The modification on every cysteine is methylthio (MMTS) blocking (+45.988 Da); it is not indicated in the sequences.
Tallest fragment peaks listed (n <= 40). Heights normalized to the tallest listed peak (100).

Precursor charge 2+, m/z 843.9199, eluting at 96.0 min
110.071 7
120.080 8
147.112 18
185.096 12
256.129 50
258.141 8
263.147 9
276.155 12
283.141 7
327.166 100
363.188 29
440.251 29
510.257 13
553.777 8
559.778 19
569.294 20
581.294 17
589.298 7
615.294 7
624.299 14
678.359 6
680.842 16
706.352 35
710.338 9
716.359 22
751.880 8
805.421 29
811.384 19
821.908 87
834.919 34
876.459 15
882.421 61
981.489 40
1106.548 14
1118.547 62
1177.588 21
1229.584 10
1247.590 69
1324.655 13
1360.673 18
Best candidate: (+26)-TGAAIEHVATEAFSEK - fairly high
Matched intensity: 88%
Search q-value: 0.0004
Fragment assignments:
110.071 7 imm. H
120.080 8 imm. F
147.112 18 y1
185.096 12 ?
256.129 50 b3
258.141 8 ?
263.147 9 ?
276.155 12 y2
283.141 7 ?
327.166 100 b4
363.188 29 y3
440.251 29 b5
510.257 13 y4
553.777 8 b11 2+
559.778 19 y10 2+
569.294 20 b6
581.294 17 y5
589.298 7 b12 2+
615.294 7 y11-H2O 2+
624.299 14 y11 2+
678.359 6 a7
680.842 16 y12 2+
706.352 35 b7
710.338 9 y6
716.359 22 y13 2+
751.880 8 y14 2+
805.421 29 b8
811.384 19 y7
821.908 87 ?
834.919 34 precursor-H2O 2+
876.459 15 b9
882.421 61 y8
981.489 40 y9
1106.548 14 b11
1118.547 62 y10
1177.588 21 b12
1229.584 10 y11-H2O
1247.590 69 y11
1324.655 13 b13
1360.673 18 y12

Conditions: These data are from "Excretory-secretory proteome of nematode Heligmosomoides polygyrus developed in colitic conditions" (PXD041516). Biological source: Heligmosomoides polygyrus bakeri. The sample: material: excretory-secretory products; time: L4 stage (6 days post infection). Proteolytic enzyme: trypsin. Tandem mass spectra were obtained on LTQ Orbitrap Elite.